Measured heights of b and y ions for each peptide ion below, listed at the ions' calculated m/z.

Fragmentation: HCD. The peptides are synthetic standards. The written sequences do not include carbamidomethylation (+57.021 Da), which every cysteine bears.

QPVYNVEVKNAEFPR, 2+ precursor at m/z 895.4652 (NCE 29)
175.119	11	y1
226.119	4	b2
272.172	23	y2
325.187	22	b3
419.240	39	y3
548.283	6	y4
619.320	17	y5
651.844	19	y11^2+
733.363	85	y6
733.375	85	y12^2+
782.910	30	y13^2+
831.436	30	y14^2+
861.458	59	y7
960.526	46	y8
1089.569	100	y9
1188.637	47	y10
1302.680	48	y11
1465.743	38	y12
1564.812	24	y13

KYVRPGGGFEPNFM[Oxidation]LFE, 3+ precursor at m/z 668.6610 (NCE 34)
148.060	29	y1
292.166	1	b2
295.129	59	y2
481.764	5	b9^2+
546.285	37	b10^2+
547.335	3	b4
594.812	9	b11^2+
651.833	100	b12^2+
725.367	51	b13^2+
798.885	31	b14^2+
815.452	2	b8
855.427	8	b15^2+
913.412	1	y7
928.961	1	b16^2+
962.521	2	b9
1091.563	12	b10
1302.659	1	b12

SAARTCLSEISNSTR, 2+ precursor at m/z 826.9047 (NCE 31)
159.076	35	b2
175.119	100	y1
230.114	19	b3
276.167	18	y2
363.199	18	y3
386.215	46	b4
487.262	9	b5
488.729	13	b9^2+
545.271	6	b10^2+
564.274	47	y5
588.788	7	b11^2+
647.293	18	b6
677.358	78	y6
689.325	11	b13^2+
712.352	7	y12^2+
747.870	13	y13^2+
760.377	22	b7
806.400	54	y7
847.409	15	b8
893.432	73	y8
976.452	95	b9
1006.516	31	y9
1089.536	51	b10
1166.547	36	y10
1176.568	20	b11
1267.595	69	y11
1290.611	21	b12
1377.643	12	b13
1478.690	30	b14

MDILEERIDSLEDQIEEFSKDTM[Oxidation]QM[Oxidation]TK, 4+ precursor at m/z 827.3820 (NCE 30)
147.113	5	y1
247.075	100	b2
248.160	5	y2
360.159	43	b3
444.218	2	b7^2+
473.243	2	b4
551.249	5	y9^2+
558.274	2	b9^2+
601.790	2	b10^2+
602.285	6	b5
624.784	11	y10^2+
658.332	3	b11^2+
670.290	2	y5
689.305	12	y11^2+
722.853	2	b12^2+
753.826	28	y12^2+
771.338	10	y6
780.367	2	b13^2+
810.368	21	y13^2+
859.400	7	y21^3+
874.398	12	y14^2+
886.365	12	y7
900.938	5	b15^2+
902.414	26	y22^3+
931.911	25	y15^2+
945.428	54	y23^3+
965.459	5	b16^2+
971.444	4	b24^3+
983.123	79	y24^3+
996.432	22	y16^2+
1000.513	15	b8
1014.459	6	y8
1020.818	51	y25^3+
1054.138	5	b26^3+
1059.160	54	y26^3+
1096.490	12	y18^2+
1101.491	10	y9
1115.540	7	b9
1154.004	5	y19^2+
1202.572	10	b10
1248.560	2	y10
1315.656	4	b11
1444.699	3	b12
1506.645	2	y12

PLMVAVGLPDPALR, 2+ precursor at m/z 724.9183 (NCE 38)
175.119	64	y1
211.144	72	b2
288.203	50	y2
342.185	24	b3
441.253	6	b4
456.293	100	y4
512.290	9	b5
668.373	14	y6
668.380	14	b7
838.478	21	y8
937.547	12	y9
993.544	5	b10
1008.584	15	y10

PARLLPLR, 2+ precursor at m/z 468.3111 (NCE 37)
169.097	13	b2
175.119	100	y1
276.187	15	b5^2+
288.203	5	y2
324.713	32	b6^2+
325.198	20	b3
381.255	1	b7^2+
384.266	9	y6^2+
385.256	31	y3
419.785	7	y7^2+
438.282	13	b4
498.340	24	y4
551.366	54	b5
611.424	41	y5
648.419	5	b6
761.503	20	b7